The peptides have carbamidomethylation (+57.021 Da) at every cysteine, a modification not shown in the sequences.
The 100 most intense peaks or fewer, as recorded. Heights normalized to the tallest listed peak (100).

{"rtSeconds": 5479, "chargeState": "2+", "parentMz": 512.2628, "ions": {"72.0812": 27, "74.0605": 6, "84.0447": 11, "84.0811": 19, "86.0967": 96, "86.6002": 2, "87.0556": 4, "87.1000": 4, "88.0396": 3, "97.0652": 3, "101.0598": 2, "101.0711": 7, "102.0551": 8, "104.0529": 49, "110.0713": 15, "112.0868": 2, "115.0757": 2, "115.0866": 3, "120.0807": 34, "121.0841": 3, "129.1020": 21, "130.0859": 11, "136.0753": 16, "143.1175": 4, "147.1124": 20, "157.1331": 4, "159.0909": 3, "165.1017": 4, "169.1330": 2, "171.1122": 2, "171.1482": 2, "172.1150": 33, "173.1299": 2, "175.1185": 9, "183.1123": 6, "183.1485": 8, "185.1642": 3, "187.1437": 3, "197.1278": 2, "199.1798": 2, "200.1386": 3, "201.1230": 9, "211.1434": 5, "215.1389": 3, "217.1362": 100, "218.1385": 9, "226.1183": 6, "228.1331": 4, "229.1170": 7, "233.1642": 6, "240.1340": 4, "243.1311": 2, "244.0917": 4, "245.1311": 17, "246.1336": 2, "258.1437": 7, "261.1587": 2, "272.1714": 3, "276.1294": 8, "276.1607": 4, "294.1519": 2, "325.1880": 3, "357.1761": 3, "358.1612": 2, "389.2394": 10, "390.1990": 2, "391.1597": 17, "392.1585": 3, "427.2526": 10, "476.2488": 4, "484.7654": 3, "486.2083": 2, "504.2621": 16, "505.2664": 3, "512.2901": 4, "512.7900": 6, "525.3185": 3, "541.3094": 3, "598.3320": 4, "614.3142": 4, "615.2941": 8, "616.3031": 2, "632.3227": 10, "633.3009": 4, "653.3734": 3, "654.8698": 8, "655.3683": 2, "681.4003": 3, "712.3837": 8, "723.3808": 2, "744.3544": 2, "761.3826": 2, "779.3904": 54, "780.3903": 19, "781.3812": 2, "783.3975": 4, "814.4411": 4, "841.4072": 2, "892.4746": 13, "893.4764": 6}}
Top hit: MLFQDLEK
P(correct): 0.99
Modified residues: none
Chemical formula: C46H74N10O14S
Mass error: +0.4 ppm
Matched intensity: 68%
Bond coverage: 6 of 7
Source protein: Glutamate receptor 1 (Gria1, P23818)
Observed mass: 1022.511 Da
Identified fragments: 84.04 E-H2O immonium; 84.08 K-NH3 immonium; 86.10 L/I immonium; 87.10 L/I immonium 13C; 88.04 D immonium; 101.07 Q immonium; 102.06 E immonium; 104.05 M immonium; 120.08 F immonium; 121.08 F immonium 13C; 129.10 y1-H2O; 130.09 y1-NH3; 147.11 y1; 201.12 internal DL-CO; 215.14 internal LE-CO; 217.14 a2; 218.14 a2 13C; 229.12 internal DL; 233.16 internal LF-CO; 243.13 internal LE; 244.09 internal QD; 245.13 b2; 246.13 b2 13C; 258.14 y2-H2O; 261.16 internal LF; 357.18 internal QDL; 358.16 internal DLE; 389.24 y3; 390.20 y6(2+); 391.16 internal FQD; 504.26 y4; 505.27 y4 13C; 614.31 y5-H2O; 615.29 y5-NH3; 616.30 y5-NH3 13C; 632.32 y5; 761.38 y6-H2O; 779.39 y6; 780.39 y6 13C; 892.47 y7; 893.48 y7 13C

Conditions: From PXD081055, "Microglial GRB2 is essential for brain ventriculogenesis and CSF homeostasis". The origin of the sample is Mus musculus. Conditions of this sample: material: whole brain; genotype: wild type (Grb2 fl/fl control). The enzyme used for digestion was trypsin. Which instrument and fragmentation? Q Exactive Plus and HCD.